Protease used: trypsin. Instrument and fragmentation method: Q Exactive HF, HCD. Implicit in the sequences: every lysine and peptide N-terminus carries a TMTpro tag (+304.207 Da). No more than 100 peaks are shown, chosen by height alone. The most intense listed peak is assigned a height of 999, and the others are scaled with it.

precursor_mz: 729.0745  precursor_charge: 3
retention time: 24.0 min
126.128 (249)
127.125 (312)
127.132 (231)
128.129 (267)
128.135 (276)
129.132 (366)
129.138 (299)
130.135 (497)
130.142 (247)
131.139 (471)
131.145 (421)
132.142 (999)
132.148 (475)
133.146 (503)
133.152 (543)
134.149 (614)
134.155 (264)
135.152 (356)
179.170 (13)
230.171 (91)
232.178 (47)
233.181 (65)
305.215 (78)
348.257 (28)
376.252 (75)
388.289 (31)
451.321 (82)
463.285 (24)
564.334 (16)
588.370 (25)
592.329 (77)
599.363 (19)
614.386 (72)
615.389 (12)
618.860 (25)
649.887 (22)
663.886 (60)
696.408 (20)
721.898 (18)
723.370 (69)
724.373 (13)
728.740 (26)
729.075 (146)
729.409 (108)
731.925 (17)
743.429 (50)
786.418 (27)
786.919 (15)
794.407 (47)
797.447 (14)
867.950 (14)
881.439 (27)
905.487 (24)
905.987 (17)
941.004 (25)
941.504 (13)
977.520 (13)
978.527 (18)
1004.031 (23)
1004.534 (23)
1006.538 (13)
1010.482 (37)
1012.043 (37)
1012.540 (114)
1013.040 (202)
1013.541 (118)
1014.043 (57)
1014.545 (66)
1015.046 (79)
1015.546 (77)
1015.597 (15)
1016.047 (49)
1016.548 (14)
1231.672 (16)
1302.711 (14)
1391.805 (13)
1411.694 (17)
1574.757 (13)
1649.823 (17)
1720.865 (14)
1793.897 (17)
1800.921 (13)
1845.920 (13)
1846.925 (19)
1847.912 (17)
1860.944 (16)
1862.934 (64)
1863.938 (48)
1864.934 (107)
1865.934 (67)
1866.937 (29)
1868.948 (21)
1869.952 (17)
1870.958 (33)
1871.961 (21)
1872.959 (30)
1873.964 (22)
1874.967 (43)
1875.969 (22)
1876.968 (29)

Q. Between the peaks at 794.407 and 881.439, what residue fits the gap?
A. Here the gap is 87.032, a match for serine (S) with its residue mass of 87.032.

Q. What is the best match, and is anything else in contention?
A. ASEMASEKEYK (confidence 0.99)

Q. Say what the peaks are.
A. 451.321 y1+, 614.386 y2+, 743.429 y3+, 588.370 y4++, 1391.805 y6+, 696.408 y6++, 731.925 y7++, 797.447 y8++, 905.487 y10++, 376.252 b1+, 463.285 b2+, 592.329 b3+, 723.370 b4+, 794.407 b5+, 881.439 b6+, 1010.482 b7+, 721.898 b8++, 786.418 b9++, 867.950 b10++, 348.257 a1+, 564.334 a3+, 729.075 p+++, 305.215 tag ion, 126.128 reporter, 127.125 reporter, 127.132 reporter, 128.129 reporter, 128.135 reporter, 129.132 reporter, 129.138 reporter, 130.135 reporter, 130.142 reporter, 131.139 reporter, 131.145 reporter, 132.142 reporter, 132.148 reporter, 133.146 reporter, 133.152 reporter, 134.149 reporter, 134.155 reporter, 135.152 reporter, 615.389 y2+ isotope, 724.373 b4+ isotope, 729.409 p+++ isotope, 786.919 b9++ isotope, 905.987 y10++ isotope

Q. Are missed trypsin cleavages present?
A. Missed cleavages: 1; C-terminal to K8.